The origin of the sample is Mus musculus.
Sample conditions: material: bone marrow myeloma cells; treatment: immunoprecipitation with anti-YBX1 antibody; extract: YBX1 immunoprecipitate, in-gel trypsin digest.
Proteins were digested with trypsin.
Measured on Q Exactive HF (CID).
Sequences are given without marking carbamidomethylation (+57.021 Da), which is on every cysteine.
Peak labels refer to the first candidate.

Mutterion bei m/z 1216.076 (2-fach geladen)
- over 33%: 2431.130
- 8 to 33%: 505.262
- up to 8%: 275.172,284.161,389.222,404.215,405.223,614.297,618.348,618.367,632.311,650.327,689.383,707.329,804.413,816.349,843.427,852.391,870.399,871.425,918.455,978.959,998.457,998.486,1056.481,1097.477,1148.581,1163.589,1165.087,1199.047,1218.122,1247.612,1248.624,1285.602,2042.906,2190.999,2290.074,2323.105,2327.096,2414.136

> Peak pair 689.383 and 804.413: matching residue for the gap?
It works out to 115.030, which fits aspartate (D) (residue mass 115.027).

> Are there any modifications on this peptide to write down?
No, nothing to report.

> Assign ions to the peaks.
275.17 y3; 404.22 y4; 505.26 y5; 618.35 y6; 689.38 y7; 804.41 y8; 918.46 y9; 1247.61 y12; 2042.91 y20; 389.22 b4; 707.33 b8; 870.40 b9; 998.46 b10; 632.31 b7-H2O; 852.39 b9-H2O; 2431.13 precursor; 1248.62 y12 isotope

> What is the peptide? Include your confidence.
AAVFSSSGYQGETDLNDAITEAGK - 99%

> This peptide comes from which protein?
Sorting nexin-9 (Snx9, Q91VH2), residues 446 to 469.